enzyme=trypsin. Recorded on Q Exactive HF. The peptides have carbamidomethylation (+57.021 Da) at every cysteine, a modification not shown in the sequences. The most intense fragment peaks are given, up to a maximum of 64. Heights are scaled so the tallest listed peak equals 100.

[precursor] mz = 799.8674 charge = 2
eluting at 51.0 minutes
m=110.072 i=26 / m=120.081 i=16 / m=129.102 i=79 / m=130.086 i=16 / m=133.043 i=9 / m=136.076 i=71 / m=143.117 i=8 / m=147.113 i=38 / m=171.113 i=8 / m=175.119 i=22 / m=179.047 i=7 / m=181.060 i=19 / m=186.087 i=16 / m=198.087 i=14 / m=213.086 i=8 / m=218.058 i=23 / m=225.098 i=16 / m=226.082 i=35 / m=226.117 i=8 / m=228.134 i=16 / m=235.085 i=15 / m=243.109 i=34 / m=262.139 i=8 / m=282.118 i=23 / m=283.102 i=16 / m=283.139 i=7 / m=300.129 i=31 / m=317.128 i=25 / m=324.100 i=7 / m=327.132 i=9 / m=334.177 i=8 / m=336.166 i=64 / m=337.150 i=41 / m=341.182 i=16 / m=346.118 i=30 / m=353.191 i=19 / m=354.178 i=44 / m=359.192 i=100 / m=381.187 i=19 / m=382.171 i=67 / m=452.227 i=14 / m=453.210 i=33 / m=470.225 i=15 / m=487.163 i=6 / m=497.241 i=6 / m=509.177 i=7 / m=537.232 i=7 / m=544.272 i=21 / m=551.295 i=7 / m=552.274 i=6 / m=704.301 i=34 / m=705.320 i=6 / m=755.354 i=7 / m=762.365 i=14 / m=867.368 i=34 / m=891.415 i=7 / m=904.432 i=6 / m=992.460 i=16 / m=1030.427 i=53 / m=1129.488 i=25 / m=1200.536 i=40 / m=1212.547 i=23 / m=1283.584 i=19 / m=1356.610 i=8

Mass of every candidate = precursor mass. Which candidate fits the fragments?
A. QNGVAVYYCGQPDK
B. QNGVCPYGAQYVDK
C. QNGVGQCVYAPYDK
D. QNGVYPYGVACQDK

Answer: A
Matching b and y ions: 12 for A, 6 for B, 6 for C and 6 for D.

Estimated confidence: 99%
Annotation:
- 147.11: y(1)
- 262.14: y(2)
- 359.19: y(3)
- 544.27: y(5)
- 704.30: y(6)
- 867.37: y(7)
- 1030.43: y(8)
- 1129.49: y(9)
- 1200.54: y(10)
- 1356.61: y(12)
- 243.11: b(2)
- 300.13: b(3)
- 129.10: y(1)-H2O
- 130.09: y(1)-NH3
- 341.18: y(3)-H2O
- 470.23: y(4)-NH3
- 225.10: b(2)-H2O
- 226.08: b(2)-NH3
- 282.12: b(3)-H2O
- 283.10: b(3)-NH3
- 381.19: b(4)-H2O
- 382.17: b(4)-NH3
- 452.23: b(5)-H2O
- 453.21: b(5)-NH3
- 551.30: b(6)-H2O
- 552.27: b(6)-NH3
- 143.12: internal VA-CO
- 171.11: internal VA
- 186.09: internal GQ
- 213.09: internal PD
- 218.06: internal CG
- 226.12: internal QP
- 228.13: internal GVA
- 283.14: internal GQP
- 324.10: internal YC
- 327.13: internal YY
- 334.18: internal AVY
- 346.12: internal CGQ
- 487.16: internal YYC
- 497.24: internal AVYY
- 133.04: imm C(cam)
- 136.08: imm Y